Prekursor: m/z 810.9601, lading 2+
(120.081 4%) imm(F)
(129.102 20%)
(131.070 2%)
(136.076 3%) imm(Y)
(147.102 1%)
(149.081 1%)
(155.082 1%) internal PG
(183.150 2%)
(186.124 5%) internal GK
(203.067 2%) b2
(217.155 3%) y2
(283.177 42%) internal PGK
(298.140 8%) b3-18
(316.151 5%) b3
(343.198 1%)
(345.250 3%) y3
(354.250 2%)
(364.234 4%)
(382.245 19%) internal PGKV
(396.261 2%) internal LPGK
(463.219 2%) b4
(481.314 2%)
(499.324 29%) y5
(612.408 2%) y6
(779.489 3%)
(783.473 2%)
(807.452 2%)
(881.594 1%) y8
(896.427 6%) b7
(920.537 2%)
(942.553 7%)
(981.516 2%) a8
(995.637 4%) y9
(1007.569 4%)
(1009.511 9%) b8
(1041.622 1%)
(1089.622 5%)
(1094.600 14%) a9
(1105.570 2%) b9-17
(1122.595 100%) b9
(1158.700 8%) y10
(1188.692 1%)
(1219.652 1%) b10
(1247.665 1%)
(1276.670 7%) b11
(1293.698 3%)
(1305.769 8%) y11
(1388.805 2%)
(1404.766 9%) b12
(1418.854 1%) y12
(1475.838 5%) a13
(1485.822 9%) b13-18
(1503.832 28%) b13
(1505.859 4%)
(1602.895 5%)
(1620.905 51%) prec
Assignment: DSLFYNRLLPGKVV, probability 0.99
Modified residues: none; Calculated monoisotopic mass: 1619.9035 Da; Share of listed intensity explained: 83%; Bond coverage: 12 of 13; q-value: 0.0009; Species: Homo sapiens; Stretches of unproven order: D1-S2

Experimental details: The study's record names Homo sapiens and Human immunodeficiency virus 1. Sample conditions: strain: CD4.221-C*12:02; material: B lymphoblastoid cells; treatment: HIV-1 NL4-3 PolV472A infection; genotype: virus Pol V472A mutant; time: 3 days post infection; extract: HLA class I peptides (W6/32 immunoprecipitation); fraction: even fraction pool. The peptides under study were measured in the absence of a protease digestion step. Note that the instrument was Q Exactive HF.